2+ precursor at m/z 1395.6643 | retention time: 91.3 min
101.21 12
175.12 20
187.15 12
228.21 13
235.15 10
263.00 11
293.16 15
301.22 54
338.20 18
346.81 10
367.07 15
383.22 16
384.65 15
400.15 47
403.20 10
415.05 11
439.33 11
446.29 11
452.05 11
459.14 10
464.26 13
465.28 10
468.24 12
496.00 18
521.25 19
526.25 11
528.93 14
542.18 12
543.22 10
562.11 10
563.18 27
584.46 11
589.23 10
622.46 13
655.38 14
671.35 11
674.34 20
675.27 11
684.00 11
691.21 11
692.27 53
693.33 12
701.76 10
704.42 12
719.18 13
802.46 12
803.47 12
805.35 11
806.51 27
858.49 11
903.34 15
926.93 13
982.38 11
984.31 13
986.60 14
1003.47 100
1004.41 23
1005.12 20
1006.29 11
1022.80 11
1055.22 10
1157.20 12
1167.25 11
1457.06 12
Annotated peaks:
175.12 → y1 +R
338.20 → y2 +Y
622.46 → y5 +GLN
1003.47 → y9
301.22 → b3 +DGQ
400.15 → b4 +V
563.18 → b5 +Y
692.27 → b6 +E
805.35 → b7 +L
383.22 → b4-NH3
674.34 → b6-H2O
693.33 → b6 13C
1004.41 → y9 13C
Leading candidate: DGQVYELPDTYIETYPGLNGLNYR
Reliability: probable, 90%
Chemical formula: C126H184N30O42
Calculated monoisotopic mass: 2789.3184 Da
Precursor mass error: -1.6 ppm
Intensity explained: 39%
Backbone bonds with an ion: 9 of 23
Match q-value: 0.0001
Protein match: Uncharacterized protein (SPN3US_0202, G5DEU5)
Protein's organism: Salmonella phage

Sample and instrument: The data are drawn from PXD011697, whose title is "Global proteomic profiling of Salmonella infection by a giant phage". The origin of the sample is Salmonella phage SPN3US. Sample details: material: cells; medium: M9CA medium with glucose. Enzyme: trypsin. Measured on Orbitrap Fusion Lumos. Fragment masses are of low resolution, good to about 0.5 m/z.